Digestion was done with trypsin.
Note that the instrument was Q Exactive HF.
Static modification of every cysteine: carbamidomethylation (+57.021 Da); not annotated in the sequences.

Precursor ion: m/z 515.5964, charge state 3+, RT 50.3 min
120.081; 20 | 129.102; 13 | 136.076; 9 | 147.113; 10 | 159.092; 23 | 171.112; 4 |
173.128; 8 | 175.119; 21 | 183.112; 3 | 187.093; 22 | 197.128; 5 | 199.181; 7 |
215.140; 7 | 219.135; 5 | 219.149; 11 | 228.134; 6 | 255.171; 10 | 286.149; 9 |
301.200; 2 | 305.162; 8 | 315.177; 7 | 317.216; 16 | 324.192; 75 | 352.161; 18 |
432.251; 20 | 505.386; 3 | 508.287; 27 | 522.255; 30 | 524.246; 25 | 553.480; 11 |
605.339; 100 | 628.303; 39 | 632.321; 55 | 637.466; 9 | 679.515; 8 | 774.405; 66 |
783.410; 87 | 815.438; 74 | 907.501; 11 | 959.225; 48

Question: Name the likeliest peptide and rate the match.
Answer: VHDYLWVAEDGLK (secure, 99%)

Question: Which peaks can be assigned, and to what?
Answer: 632.321 y6 | 628.303 b5 | 159.092 W immonium | 432.251 y4 | 352.161 b3 | 317.216 y3 | 129.102 y1-18 | 147.113 y1 | 136.076 Y immonium

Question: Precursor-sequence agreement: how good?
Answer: Expected m/z 515.5963; deviation +0.2 ppm.